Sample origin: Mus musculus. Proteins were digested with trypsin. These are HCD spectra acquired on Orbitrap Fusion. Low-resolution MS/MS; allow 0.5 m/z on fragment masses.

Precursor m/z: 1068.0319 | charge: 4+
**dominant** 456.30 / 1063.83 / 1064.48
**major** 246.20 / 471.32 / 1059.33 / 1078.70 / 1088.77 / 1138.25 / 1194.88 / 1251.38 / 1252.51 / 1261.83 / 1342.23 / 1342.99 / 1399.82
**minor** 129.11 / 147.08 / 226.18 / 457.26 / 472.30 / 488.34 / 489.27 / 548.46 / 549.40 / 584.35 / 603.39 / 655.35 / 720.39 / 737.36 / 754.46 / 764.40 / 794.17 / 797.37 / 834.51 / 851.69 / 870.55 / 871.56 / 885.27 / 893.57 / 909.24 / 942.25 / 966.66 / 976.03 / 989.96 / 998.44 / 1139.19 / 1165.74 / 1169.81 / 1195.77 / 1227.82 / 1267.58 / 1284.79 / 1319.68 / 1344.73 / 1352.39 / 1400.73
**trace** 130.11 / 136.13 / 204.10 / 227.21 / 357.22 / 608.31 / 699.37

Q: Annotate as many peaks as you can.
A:
* 147.08 = y1
* 246.20 = y2
* 488.34 = y4
* 603.39 = y5
* 870.55 = y8
* 548.46 = y10²⁺
* 699.37 = y13²⁺
* 885.27 = y16²⁺
* 1169.81 = y21²⁺
* 1284.79 = y23²⁺
* 1342.23 = y24²⁺
* 976.03 = y26³⁺
* 1059.33 = y28³⁺
* 471.32 = b4
* 764.40 = b7
* 893.57 = b8
* 1344.73 = b12
* 794.17 = b14²⁺
* 851.69 = b15²⁺
* 966.66 = b17²⁺
* 1088.77 = b19²⁺
* 1138.25 = b20²⁺
* 1194.88 = b21²⁺
* 1251.38 = b22²⁺
* 834.51 = b22³⁺
* 1078.70 = y10-NH3
* 129.11 = a1 or y1-H2O
* 909.24 = b16²⁺ or b24-H2O³⁺
* 1063.83 = precursor-H2O⁴⁺
* 136.13 = imm. Y
* 472.30 = b4 13C
* 489.27 = y4 13C
* 871.56 = y8 13C

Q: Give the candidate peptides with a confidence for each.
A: RLSNPPVENSSYKNDDDEDVIILEENSTPKPAVDLEVK, 0.99